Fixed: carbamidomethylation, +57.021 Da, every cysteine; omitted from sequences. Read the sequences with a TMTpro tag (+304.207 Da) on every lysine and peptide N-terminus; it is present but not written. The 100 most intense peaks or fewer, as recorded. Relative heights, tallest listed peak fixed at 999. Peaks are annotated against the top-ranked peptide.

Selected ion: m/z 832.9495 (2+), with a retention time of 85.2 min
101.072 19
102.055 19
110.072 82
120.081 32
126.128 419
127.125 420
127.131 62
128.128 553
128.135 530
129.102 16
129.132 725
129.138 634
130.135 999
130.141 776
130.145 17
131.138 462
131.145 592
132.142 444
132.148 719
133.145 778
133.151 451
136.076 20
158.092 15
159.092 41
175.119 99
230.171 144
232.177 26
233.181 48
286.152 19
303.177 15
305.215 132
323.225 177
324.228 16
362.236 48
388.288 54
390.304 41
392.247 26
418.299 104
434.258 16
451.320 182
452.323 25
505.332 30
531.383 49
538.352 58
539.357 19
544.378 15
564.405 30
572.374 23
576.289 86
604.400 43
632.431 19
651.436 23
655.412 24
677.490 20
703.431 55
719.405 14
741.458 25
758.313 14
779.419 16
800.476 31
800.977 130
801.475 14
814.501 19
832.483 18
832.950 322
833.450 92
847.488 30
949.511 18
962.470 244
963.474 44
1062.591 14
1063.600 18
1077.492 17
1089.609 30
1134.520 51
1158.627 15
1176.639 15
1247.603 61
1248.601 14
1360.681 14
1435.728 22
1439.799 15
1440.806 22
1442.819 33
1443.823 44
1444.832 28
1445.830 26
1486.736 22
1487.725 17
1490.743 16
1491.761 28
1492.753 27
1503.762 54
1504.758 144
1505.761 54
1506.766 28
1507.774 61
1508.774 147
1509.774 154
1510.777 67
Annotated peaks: [(175.119, "y1 +R"), (303.177, "y2 +Q"), (576.289, "y4 +SW"), (962.470, "y8"), (1077.492, "y9 +D"), (1134.520, "y10 +G"), (1247.603, "y11 +L"), (418.299, "b1 +L"), (531.383, "b2 +L"), (703.431, "b4 +GD"), (847.488, "b6 +GS"), (1089.609, "b8 +LE"), (1176.639, "b9 +S"), (158.092, "y1-NH3"), (286.152, "y2-NH3"), (1158.627, "b9-H2O"), (390.304, "a1"), (832.950, "precursor(2+)"), (101.072, "Imm-Q"), (102.055, "Imm-E"), (159.092, "Imm-W"), (305.215, "whole tag"), (126.128, "tag reporter"), (127.125, "tag reporter"), (127.131, "tag reporter"), (128.128, "tag reporter"), (128.135, "tag reporter"), (129.132, "tag reporter"), (129.138, "tag reporter"), (130.135, "tag reporter"), (130.141, "tag reporter"), (130.145, "tag reporter"), (131.138, "tag reporter"), (131.145, "tag reporter"), (132.142, "tag reporter"), (132.148, "tag reporter"), (133.145, "tag reporter"), (133.151, "tag reporter"), (833.450, "precursor(2+) iso1"), (963.474, "y8 iso1"), (1248.601, "y11 iso1")]
Shortlist:
#1 LLGDGSLESWQR: 0.99
Formula: C67[13C]7H118N18[15N]2O23
Precursor mass error: -0.6 ppm
Matched intensity: 80%
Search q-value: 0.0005
Protein: Unconventional myosin-XVB (MYO15B, Q96JP2)
Residues: 1581-1592
Precursor neutral mass: 1663.884 Da
Residues the ladder does not order: G5-S6, L7-E8
Probably mixed in: GPLM[Oxidation]MYISK/2 at m/z 832.48, with y1 451.320, y2 538.352, b3 572.374, y3 651.436, b4 719.405, y4 814.501

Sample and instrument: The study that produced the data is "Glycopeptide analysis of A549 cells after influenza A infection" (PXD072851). Conditions of this sample: organism: Homo sapiens; influenza A virus; strain: A549; material: cells; fraction: F13. The protease used was trypsin. Fragmentation mode: HCD.